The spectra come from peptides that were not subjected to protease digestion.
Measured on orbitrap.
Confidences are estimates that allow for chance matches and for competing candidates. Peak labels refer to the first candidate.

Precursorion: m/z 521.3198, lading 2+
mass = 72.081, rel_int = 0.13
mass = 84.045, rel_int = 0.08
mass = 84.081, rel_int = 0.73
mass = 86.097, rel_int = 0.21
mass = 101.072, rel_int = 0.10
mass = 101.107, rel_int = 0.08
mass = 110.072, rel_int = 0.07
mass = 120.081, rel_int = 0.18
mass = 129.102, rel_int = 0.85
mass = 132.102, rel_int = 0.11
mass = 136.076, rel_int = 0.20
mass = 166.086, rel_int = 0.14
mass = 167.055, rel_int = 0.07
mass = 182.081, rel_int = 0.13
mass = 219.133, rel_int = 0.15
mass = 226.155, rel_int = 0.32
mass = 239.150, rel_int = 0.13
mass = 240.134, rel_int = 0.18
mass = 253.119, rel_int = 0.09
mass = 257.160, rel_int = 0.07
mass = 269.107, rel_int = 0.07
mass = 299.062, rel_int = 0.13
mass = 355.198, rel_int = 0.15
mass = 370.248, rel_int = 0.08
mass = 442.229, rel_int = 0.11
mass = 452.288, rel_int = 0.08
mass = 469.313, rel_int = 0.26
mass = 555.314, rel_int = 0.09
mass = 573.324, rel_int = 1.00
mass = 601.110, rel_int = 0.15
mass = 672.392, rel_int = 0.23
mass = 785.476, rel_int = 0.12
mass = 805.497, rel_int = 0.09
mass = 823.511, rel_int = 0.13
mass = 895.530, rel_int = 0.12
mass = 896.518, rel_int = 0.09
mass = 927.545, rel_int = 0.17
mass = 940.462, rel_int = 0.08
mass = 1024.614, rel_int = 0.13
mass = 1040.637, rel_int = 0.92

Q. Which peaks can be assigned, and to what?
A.
y1 132.102
y2 219.133
y5 573.324
y6 672.392
y7 785.476
b2 257.160
b3 370.248
b4 469.313
b7 823.511
y5-H2O 555.314
y8-H2O 895.530
b2-H2O 239.150
b2-NH3 240.134
b4-NH3 452.288
b4-H2O 2+ 226.155
b7-H2O 805.497
a1 101.107
int. PKE 355.198
int. PKES 442.229
imm V 72.081
imm E-H2O 84.045
imm K-NH3 84.081
imm L/I 86.097
imm Q 101.072

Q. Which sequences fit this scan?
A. KQIVPKESL [0.99]

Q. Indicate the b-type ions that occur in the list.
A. b2, b3, b4 and b7.

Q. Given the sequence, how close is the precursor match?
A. The expected m/z is 521.3188, making the error +2.0 ppm.

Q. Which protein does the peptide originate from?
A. Cell division cycle protein 27 homolog (CDC27, P30260), residues 730 to 738.

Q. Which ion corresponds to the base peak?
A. m/z 573.324, ion y5, the last 5 residues (PKESL), charge 1+.